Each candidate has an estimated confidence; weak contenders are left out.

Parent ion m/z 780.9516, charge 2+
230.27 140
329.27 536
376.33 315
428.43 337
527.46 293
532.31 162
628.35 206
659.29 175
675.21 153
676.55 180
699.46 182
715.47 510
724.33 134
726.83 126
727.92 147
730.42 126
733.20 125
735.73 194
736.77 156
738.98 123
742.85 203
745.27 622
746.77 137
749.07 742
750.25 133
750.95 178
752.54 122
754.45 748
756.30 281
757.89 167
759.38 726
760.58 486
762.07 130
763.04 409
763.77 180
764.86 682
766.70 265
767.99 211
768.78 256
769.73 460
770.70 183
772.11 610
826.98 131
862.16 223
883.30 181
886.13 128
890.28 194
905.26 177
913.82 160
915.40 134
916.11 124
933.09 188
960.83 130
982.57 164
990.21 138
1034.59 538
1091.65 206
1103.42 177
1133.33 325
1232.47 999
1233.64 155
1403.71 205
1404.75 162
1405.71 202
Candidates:
  (+229.16)-VVVTASFGIEPGR	very high
Modified residues: a TMT 6/10/11-plex tag on the N-terminus | Theoretical neutral mass: 1559.8874 Da | Explained intensity: 24% | Cleavages seen: 3 of 12 | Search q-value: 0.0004 | Source protein: Acyl-CoA synthetase short-chain family member 3, mitochondrial (ACSS3, Q9H6R3) | Taxon: Homo sapiens
Labelled peaks: y3 or b1 at 329.27, b2 at 428.43, b3 at 527.46, y6 or b4 at 628.35, b5 at 699.46, parent-H2O(2+) at 772.11, y9-H2O or b7-H2O at 915.40, y10 at 1034.59, y11 at 1133.33, y12 or b10 at 1232.47

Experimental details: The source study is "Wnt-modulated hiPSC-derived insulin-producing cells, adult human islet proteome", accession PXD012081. Sample from Homo sapiens. Sample details: run type: fraction series; material: hiPSC-derived pancreatic endocrine cells and adult pancreatic islets (mixed in TMT pool); extract: basic pH reversed-phase peptide fraction. Digested with trypsin. Peptides were fragmented with CID and the spectra were recorded on Orbitrap Fusion. Expect fragment mass errors of up to 0.5 m/z.